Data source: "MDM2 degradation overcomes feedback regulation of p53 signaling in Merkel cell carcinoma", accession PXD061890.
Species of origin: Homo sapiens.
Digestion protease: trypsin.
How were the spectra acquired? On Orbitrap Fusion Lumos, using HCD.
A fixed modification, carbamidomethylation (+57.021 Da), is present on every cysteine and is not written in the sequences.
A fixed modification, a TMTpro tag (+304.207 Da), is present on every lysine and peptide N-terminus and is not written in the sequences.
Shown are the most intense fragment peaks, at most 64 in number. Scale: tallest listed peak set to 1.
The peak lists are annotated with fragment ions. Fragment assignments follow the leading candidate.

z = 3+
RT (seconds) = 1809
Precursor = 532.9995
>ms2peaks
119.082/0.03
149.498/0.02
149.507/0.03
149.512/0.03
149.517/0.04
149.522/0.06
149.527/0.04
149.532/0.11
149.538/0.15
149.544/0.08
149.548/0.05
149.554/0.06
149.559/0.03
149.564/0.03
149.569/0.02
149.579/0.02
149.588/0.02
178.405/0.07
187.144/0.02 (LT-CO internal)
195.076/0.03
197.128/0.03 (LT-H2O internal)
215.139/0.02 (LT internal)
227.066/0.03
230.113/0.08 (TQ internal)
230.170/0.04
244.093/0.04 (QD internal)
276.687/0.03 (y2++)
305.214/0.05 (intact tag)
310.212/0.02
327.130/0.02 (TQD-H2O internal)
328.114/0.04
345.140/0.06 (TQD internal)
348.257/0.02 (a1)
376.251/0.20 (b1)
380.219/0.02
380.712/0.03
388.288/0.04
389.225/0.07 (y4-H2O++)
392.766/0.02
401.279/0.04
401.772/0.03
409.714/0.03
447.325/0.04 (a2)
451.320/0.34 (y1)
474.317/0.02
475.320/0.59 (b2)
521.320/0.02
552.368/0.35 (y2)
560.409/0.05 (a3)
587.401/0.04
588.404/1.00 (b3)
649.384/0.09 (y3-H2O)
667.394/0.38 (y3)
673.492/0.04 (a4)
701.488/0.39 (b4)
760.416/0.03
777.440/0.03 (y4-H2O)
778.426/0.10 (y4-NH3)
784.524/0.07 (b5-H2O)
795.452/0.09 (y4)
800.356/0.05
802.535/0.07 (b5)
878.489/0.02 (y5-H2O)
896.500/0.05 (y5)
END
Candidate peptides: {"AVLLTQDTK": "firm, 99%"}
Formula: C59[13C]14H127N13[15N]4O21; Monoisotopic mass: 1595.9744 Da; Precursor mass error: +1.4 ppm; Intensity explained: 75%; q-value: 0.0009; Source protein: tRNA (guanine(6)-N(2))-methyltransferase THUMP3 (THUMPD3, Q9BV44); Residues: 441-449; Species: Homo sapiens; Observed mass: 1595.977 Da